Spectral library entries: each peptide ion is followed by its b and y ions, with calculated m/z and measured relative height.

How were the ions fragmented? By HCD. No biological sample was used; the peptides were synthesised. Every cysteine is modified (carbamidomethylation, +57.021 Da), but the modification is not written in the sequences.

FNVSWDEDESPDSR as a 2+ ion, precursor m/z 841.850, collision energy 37
1. (175.119; 80) "y1"
2. (262.119; 1000) "b2"
3. (262.151; 820) "y2"
4. (361.187; 90) "b3"
5. (377.178; 20) "y3"
6. (448.219; 30) "b4"
7. (474.231; 170) "y4"
8. (561.263; 280) "y5"
9. (690.305; 300) "y6"
10. (805.332; 150) "y7"
11. (934.375; 270) "y8"
12. (1049.402; 320) "y9"
13. (1235.481; 190) "y10"
14. (1322.513; 310) "y11"
15. (1421.582; 50) "y12"

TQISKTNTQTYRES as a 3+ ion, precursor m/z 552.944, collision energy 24
1. (106.050; 30) "y1"
2. (230.114; 500) "b2"
3. (235.092; 10) "y2"
4. (343.198; 70) "b3"
5. (391.194; 10) "y3"
6. (430.230; 10) "b4"
7. (442.709; 10) "y7(2+)"
8. (501.764; 20) "b9(2+)"
9. (552.288; 10) "b10(2+)"
10. (554.257; 70) "y4"
11. (614.302; 50) "y10(2+)"
12. (655.305; 130) "y5"
13. (657.818; 340) "y11(2+)"
14. (714.360; 1000) "y12(2+)"
15. (773.415; 20) "b7"
16. (778.389; 30) "y13(2+)"
17. (783.363; 40) "y6"
18. (884.411; 20) "y7"
19. (998.454; 10) "y8"
20. (1099.501; 20) "y9"

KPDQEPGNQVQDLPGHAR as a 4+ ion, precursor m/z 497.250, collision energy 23
1. (226.155; 40) "b2"
2. (269.148; 140) "y5(2+)"
3. (298.491; 50) "y8(3+)"
4. (299.645; 30) "b5(2+)"
5. (325.690; 100) "y6(2+)"
6. (331.514; 50) "y9(3+)"
7. (341.182; 10) "b3"
8. (348.172; 30) "b6(2+)"
9. (374.200; 40) "y10(3+)"
10. (376.682; 40) "b7(2+)"
11. (383.204; 90) "y7(2+)"
12. (412.214; 50) "y11(3+)"
13. (433.704; 130) "b8(2+)"
14. (440.236; 30) "y4"
15. (447.233; 560) "y8(2+)"
16. (463.573; 200) "y13(3+)"
17. (469.241; 90) "b4"
18. (496.767; 1000) "y9(2+)"
19. (497.733; 600) "b9(2+)"
20. (537.289; 380) "y5"
21. (547.267; 100) "b10(2+)"
22. (560.797; 150) "y10(2+)"
23. (580.948; 10) "b16(3+)"
24. (598.283; 410) "b5"
25. (611.297; 20) "b11(2+)"
26. (617.818; 90) "y11(2+)"
27. (646.329; 90) "y12(2+)"
28. (650.373; 60) "y6"
29. (668.810; 30) "b12(2+)"
30. (694.855; 120) "y13(2+)"
31. (695.336; 90) "b6"
32. (752.357; 120) "b7"
33. (765.400; 90) "y7"
34. (866.400; 100) "b8"
35. (893.459; 30) "y8"
36. (994.459; 80) "b9"
37. (1093.527; 20) "b10"

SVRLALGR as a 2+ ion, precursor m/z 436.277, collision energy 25
1. (175.119; 660) "y1"
2. (187.108; 420) "b2"
3. (232.140; 190) "y2"
4. (343.209; 400) "b3"
5. (343.227; 130) "y6(2+)"
6. (345.224; 170) "y3"
7. (392.761; 80) "y7(2+)"
8. (416.262; 490) "y4"
9. (456.293; 60) "b4"
10. (527.330; 280) "b5"
11. (529.346; 1000) "y5"
12. (640.414; 600) "b6"
13. (697.436; 830) "b7"

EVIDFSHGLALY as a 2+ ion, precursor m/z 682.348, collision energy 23
1. (182.081; 1000) "y1"
2. (229.118; 480) "b2"
3. (295.165; 670) "y2"
4. (342.202; 90) "b3"
5. (366.202; 150) "y3"
6. (457.229; 50) "b4"
7. (499.751; 60) "b9(2+)"
8. (535.269; 450) "b10(2+)"
9. (568.293; 100) "y10(2+)"
10. (591.811; 240) "b11(2+)"
11. (604.298; 20) "b5"
12. (673.367; 50) "y6"
13. (760.399; 80) "y7"
14. (907.467; 60) "y8"
15. (998.494; 150) "b9"
16. (1022.494; 190) "y9"
17. (1069.531; 530) "b10"
18. (1135.578; 220) "y10"
19. (1182.615; 260) "b11"

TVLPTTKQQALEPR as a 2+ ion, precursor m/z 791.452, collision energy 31
1. (175.119; 30) "y1"
2. (201.123; 720) "b2"
3. (272.172; 500) "y2"
4. (314.207; 100) "b3"
5. (401.214; 70) "y3"
6. (411.260; 10) "b4"
7. (485.277; 30) "y8(2+)"
8. (514.298; 50) "y4"
9. (535.801; 60) "y9(2+)"
10. (585.336; 80) "y5"
11. (586.325; 70) "y10(2+)"
12. (613.356; 20) "b6"
13. (634.852; 1000) "y11(2+)"
14. (691.394; 370) "y12(2+)"
15. (713.394; 100) "y6"
16. (841.453; 210) "y7"
17. (869.509; 30) "b8"
18. (969.548; 100) "y8"
19. (1070.595; 80) "y9"
20. (1171.643; 90) "y10"
21. (1268.696; 560) "y11"
22. (1310.731; 20) "b12"
23. (1381.780; 50) "y12"

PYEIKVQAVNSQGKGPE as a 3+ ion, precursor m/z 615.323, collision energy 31
1. (148.060; 110) "y1"
2. (245.113; 710) "y2"
3. (261.123; 680) "b2"
4. (302.135; 690) "y3"
5. (308.158; 20) "y6(2+)"
6. (351.674; 50) "y7(2+)"
7. (365.710; 30) "b6(2+)"
8. (390.166; 670) "b3"
9. (408.696; 70) "y8(2+)"
10. (429.740; 80) "b7(2+)"
11. (430.230; 250) "y4"
12. (458.230; 110) "y9(2+)"
13. (465.258; 330) "b8(2+)"
14. (487.251; 680) "y5"
15. (503.250; 390) "b4"
16. (514.792; 180) "b9(2+)"
17. (571.814; 90) "b10(2+)"
18. (607.312; 40) "y12(2+)"
19. (615.330; 1000) "b11(2+)"
20. (631.345; 100) "b5"
21. (671.360; 220) "y13(2+)"
22. (679.359; 20) "b12(2+)"
23. (702.342; 470) "y7"
24. (707.870; 20) "b13(2+)"
25. (727.902; 180) "y14(2+)"
26. (730.413; 110) "b6"
27. (771.917; 20) "b14(2+)"
28. (792.423; 340) "y15(2+)"
29. (800.428; 70) "b15(2+)"
30. (816.385; 690) "y8"
31. (858.472; 80) "b7"
32. (873.955; 360) "y16(2+)"
33. (915.453; 150) "y9"
34. (929.509; 170) "b8"
35. (986.490; 150) "y10"
36. (1028.578; 90) "b9"
37. (1114.549; 90) "y11"
38. (1142.620; 20) "b10"
39. (1213.617; 80) "y12"
40. (1229.652; 20) "b11"
41. (1341.712; 20) "y13"

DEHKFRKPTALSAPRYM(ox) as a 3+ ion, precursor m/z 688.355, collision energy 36
1. (166.053; 377) "y1"
2. (245.077; 132) "b2"
3. (291.639; 76) "y4(2+)"
4. (329.117; 170) "y2"
5. (382.136; 1000) "b3"
6. (407.204; 38) "b6(2+)"
7. (462.734; 76) "y8(2+)"
8. (471.251; 302) "b7(2+)"
9. (510.231; 358) "b4"
10. (519.778; 76) "b8(2+)"
11. (561.784; 132) "y10(2+)"
12. (570.301; 151) "b9(2+)"
13. (582.270; 585) "y4"
14. (605.820; 321) "b10(2+)"
15. (625.832; 38) "y11(2+)"
16. (653.308; 283) "y5"
17. (657.299; 132) "b5"
18. (662.362; 396) "b11(2+)"
19. (703.882; 226) "y12(2+)"
20. (705.878; 94) "b12(2+)"
21. (740.340; 943) "y6"
22. (777.417; 830) "y13(2+)"
23. (813.400; 94) "b6"
24. (841.464; 755) "y14(2+)"
25. (853.424; 340) "y7"
26. (909.993; 113) "y15(2+)"
27. (924.461; 226) "y8"
28. (941.495; 189) "b7"
29. (1025.508; 113) "y9"
30. (1122.561; 76) "y10"
31. (1250.656; 38) "y11"

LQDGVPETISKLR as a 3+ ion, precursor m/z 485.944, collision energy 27
1. (175.119; 10) "y1"
2. (242.150; 170) "b2"
3. (357.177; 30) "b3"
4. (359.235; 30) "y6(2+)"
5. (416.298; 10) "y3"
6. (472.282; 1000) "y8(2+)"
7. (503.330; 100) "y4"
8. (513.267; 20) "b5"
9. (521.816; 20) "y9(2+)"
10. (550.327; 90) "y10(2+)"
11. (607.841; 380) "y11(2+)"
12. (616.414; 40) "y5"
13. (671.870; 80) "y12(2+)"
14. (717.462; 90) "y6"
15. (846.504; 30) "y7"
16. (943.557; 340) "y8"